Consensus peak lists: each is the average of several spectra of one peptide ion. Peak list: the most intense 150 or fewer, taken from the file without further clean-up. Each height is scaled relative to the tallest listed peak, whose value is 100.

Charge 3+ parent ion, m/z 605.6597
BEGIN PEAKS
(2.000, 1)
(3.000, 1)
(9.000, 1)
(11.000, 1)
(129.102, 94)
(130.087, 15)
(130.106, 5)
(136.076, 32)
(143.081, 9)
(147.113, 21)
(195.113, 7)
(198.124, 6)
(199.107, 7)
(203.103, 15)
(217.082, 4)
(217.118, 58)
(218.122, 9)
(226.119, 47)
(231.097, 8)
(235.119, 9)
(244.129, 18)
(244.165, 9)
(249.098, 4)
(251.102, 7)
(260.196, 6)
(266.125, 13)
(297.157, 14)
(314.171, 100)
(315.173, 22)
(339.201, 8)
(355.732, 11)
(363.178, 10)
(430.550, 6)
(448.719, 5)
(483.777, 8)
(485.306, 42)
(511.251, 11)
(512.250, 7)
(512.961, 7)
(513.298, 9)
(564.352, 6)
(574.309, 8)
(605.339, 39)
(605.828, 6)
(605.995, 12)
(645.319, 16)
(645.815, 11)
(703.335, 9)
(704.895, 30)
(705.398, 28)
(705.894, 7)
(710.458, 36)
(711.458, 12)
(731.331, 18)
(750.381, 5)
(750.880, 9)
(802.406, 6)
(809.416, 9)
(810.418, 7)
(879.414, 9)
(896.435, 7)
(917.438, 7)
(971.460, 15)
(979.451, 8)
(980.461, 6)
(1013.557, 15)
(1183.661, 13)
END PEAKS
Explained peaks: [(147.11, "y(1)"), (260.20, "y(2)"), (485.31, "y(4)"), (710.46, "y(6)"), (355.73, "y(6)++"), (1013.56, "y(9)"), (1183.66, "y(11)"), (704.90, "y(13)++"), (512.96, "y(14)+++"), (703.34, "b(6)"), (802.41, "b(7)"), (917.44, "b(8)"), (129.10, "y(1)-H2O"), (130.09, "y(1)-NH3"), (251.10, "a(2)"), (297.16, "PQA internal"), (339.20, "PQL internal"), (511.25, "PQAVD internal"), (564.35, "PKPQL internal"), (136.08, "Imm-Y"), (130.11, "y(1)-H2O M+1"), (512.25, "PQAVD internal M+1"), (513.30, "y(14)+++ M+1"), (705.40, "y(13)++ M+1"), (705.89, "y(13)++ M+2"), (711.46, "y(6) M+1")]
Proposed sequence: YDKPQAVDSTPKPQLK
Confidence in the match: very strong, 99%
Monoisotopic mass: 1813.9574 Da; Order taken from the database: Y1-D2, P4-Q5, S9-T10, P11-K12, P13-Q14

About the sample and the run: Sample from Escherichia coli. The peptide ions were fragmented by HCD.